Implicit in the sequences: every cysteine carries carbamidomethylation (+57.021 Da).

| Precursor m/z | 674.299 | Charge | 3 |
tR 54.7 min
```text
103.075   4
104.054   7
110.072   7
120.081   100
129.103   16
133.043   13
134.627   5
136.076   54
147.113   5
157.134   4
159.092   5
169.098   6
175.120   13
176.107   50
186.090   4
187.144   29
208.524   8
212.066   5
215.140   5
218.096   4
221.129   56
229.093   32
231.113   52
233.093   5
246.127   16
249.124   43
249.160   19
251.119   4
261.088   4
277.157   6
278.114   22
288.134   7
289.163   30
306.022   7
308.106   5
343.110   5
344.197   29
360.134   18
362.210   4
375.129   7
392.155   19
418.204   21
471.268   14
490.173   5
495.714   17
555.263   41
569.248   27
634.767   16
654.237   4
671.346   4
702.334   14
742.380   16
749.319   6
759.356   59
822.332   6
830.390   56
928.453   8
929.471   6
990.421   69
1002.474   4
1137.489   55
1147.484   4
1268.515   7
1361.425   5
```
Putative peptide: FTIYNNMFCAGFHEGGR
Match probability: 99%
Other candidates: none
Chemical formula: C90H125N25O25S2; Protein match: Coagulation factor IX (F9, P00740); Location: 388-404; Precursor neutral mass: 2019.875 Da
Fragment annotation:
```text
103.075   4 <?>
104.054   7 <imm(M)>
110.072   7 <imm(H)>
120.081   100 <imm(F)>
129.103   16 <?>
133.043   13 <imm(C(cam))>
134.627   5 <?>
136.076   54 <imm(Y)>
147.113   5 <?>
157.134   4 <?>
159.092   5 <?>
169.098   6 <?>
175.120   13 <y_1>
176.107   50 <?>
186.090   4 <?>
187.144   29 <internal TI-CO>
208.524   8 <?>
212.066   5 <?>
215.140   5 <internal TI>
218.096   4 <?>
221.129   56 <a_2>
229.093   32 <internal NN>
231.113   52 <b_2-H2O>
233.093   5 <?>
246.127   16 <?>
249.124   43 <b_2>
249.160   19 <internal IY-CO>
251.119   4 <?>
261.088   4 <?>
277.157   6 <internal IY>
278.114   22 <internal YN>
288.134   7 <?>
289.163   30 <y_3>
306.022   7 <?>
308.106   5 <internal FC>
343.110   5 <?>
344.197   29 <b_3-H2O>
360.134   18 <internal NNM>
362.210   4 <b_3>
375.129   7 <?>
392.155   19 <internal YNN>
418.204   21 <y_4>
471.268   14 <?>
490.173   5 <?>
495.714   17 <y_9(2+)>
555.263   41 <y_5>
569.248   27 <y_10(2+)>
634.767   16 <y_11(2+)>
654.237   4 <?>
671.346   4 <?>
702.334   14 <y_6>
742.380   16 <?>
749.319   6 <?>
759.356   59 <y_7>
822.332   6 <?>
830.390   56 <y_8>
928.453   8 <?>
929.471   6 <?>
990.421   69 <y_9>
1002.474   4 <?>
1137.489   55 <y_10>
1147.484   4 <?>
1268.515   7 <?>
1361.425   5 <?>
```

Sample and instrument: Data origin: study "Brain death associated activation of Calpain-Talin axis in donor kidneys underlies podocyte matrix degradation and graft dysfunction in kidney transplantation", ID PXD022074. The biological source of the sample is Homo sapiens. Sample details: run type: fraction series; material: kidney cortex biopsy, pooled; fraction: gel slice 12. The proteins underwent trypsin digestion. For these measurements the instrument was Q Exactive HF.